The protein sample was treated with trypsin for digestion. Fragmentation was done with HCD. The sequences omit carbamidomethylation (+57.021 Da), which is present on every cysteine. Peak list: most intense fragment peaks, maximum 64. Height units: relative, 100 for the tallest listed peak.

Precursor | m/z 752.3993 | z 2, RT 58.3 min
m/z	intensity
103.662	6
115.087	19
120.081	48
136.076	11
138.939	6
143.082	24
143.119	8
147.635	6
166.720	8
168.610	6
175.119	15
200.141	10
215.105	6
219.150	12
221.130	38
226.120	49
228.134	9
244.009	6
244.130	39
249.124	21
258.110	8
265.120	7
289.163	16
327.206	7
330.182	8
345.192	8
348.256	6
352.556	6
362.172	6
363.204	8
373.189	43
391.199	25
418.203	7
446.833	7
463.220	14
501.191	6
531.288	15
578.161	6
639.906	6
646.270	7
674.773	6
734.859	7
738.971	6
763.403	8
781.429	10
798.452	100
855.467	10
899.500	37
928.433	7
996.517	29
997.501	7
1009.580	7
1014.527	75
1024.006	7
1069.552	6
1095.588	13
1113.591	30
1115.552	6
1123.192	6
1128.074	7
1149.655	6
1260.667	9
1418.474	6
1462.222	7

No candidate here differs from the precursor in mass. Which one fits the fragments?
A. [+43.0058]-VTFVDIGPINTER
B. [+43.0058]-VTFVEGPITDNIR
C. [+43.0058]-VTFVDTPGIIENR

(C)

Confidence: confident
Fragment ions:
m/z 175.12: y1
m/z 289.16: y2
m/z 418.20: y3
m/z 531.29: y4
m/z 798.45: y7
m/z 899.50: y8
m/z 1014.53: y9
m/z 1113.59: y10
m/z 1260.67: y11
m/z 143.08: b1
m/z 244.13: b2
m/z 391.20: b3
m/z 781.43: y7-17
m/z 996.52: y9-18
m/z 997.50: y9-17
m/z 1095.59: y10-18
m/z 226.12: b2-18
m/z 373.19: b3-18
m/z 115.09: a1
m/z 363.20: a3
m/z 215.11: int(VD)
m/z 221.13: int(TF-28)
m/z 249.12: int(TF)
m/z 362.17: int(FVD)
m/z 463.22: int(TFVD)
m/z 120.08: Imm-F